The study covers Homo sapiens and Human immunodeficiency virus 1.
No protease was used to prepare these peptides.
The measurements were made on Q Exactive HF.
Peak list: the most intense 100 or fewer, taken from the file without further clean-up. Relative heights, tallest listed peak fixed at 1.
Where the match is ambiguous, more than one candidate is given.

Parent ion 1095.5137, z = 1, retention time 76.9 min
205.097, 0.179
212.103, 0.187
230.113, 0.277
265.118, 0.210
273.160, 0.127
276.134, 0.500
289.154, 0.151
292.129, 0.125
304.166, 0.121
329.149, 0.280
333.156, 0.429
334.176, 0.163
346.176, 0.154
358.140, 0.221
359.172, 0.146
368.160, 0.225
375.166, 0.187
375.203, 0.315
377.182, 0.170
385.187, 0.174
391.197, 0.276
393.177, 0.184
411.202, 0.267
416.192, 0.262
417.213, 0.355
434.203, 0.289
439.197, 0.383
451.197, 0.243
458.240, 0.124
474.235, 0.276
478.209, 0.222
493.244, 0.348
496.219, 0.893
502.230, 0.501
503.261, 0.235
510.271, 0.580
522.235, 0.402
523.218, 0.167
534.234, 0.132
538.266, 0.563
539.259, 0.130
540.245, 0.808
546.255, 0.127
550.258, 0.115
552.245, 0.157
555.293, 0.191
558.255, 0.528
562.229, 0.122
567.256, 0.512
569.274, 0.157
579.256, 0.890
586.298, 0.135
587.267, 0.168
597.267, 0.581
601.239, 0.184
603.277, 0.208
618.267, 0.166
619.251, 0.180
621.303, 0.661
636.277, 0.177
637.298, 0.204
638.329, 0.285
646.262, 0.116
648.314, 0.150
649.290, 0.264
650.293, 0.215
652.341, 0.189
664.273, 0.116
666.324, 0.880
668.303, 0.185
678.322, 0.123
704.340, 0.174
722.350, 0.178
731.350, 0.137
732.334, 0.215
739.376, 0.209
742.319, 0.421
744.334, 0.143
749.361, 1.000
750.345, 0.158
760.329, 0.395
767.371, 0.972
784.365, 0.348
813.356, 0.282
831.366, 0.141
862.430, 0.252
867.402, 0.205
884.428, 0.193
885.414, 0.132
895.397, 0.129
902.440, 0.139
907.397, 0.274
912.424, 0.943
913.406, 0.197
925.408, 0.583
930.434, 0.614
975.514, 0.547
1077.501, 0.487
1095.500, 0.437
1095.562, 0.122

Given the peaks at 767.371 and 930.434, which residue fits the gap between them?
For a gap of 163.063, the match is tyrosine (Y), with residue mass 163.063.

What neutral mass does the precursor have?
1094.506 Da = 1 × (m/z − 1.00728).

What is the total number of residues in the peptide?
The peptide is 9 residues long.

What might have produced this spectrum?
VAYGFQTYF
ID confidence: high

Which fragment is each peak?
b7-H2O 749.36
b7 767.37
b8-H2O 912.42
internal-YGFQ 496.22
b6 666.32
y4-H2O 540.25
b8 930.43
y7 925.41
a5 510.27
b5 538.27
y4 558.26
parent-H2O 1077.50
internal-GFQ 333.16
internal-AYGF 439.20
internal-GFQT 434.20
a6 638.33
y2 329.15
b4 391.20
y7-H2O 907.40
internal-YGF 368.16
a7 739.38
b8-NH3 913.41
internal-QTY-H2O 375.17
internal-QTY 393.18
internal-FQT 377.18
b3 334.18
b7-NH3 750.35
b6-H2O 648.31
internal-FQT-H2O 359.17
y6-H2O 744.33
a8 902.44
internal-AYG 292.13

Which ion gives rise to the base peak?
Ion: b7-H2O. m/z: 749.361. Corresponds to the first 7 residues (VAYGFQT), charge 1+ after loss of water.

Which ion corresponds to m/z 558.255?
At m/z 558.255: y4, corresponding to the last 4 residues (QTYF), charge 1+.

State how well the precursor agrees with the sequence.
Error in ppm: -0.8 (calculated m/z 1095.5146).